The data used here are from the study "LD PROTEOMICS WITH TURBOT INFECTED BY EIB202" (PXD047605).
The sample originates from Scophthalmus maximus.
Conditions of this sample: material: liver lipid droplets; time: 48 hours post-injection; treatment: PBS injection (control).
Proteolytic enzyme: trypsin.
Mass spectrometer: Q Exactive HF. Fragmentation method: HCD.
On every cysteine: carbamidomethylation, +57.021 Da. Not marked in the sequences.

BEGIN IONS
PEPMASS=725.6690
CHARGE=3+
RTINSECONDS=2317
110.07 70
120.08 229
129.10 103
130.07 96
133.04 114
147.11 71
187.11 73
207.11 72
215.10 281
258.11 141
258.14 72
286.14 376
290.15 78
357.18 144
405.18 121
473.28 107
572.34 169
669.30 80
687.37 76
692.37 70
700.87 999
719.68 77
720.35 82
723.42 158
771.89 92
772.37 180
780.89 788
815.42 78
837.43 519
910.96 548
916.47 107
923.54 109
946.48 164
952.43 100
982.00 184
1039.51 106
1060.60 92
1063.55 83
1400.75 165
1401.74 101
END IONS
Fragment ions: 147.11 -> y1; 572.34 -> y5; 687.37 -> y6; 815.42 -> y7; 916.47 -> y8; 1063.55 -> y9; 669.30 -> b6; 952.43 -> b8; 129.10 -> y1-18; 258.14 -> y2-17; 120.08 -> immonium F; 133.04 -> immonium C(cam)
Top hit: DNRPEGPWCFTQDPTVQK
Certainty: very likely
Close rivals: none found
Error: +0.0 ppm | Neutral mass: 2173.985 Da | Residues the ladder does not order: D1-G6, P7-W8, P14-Q17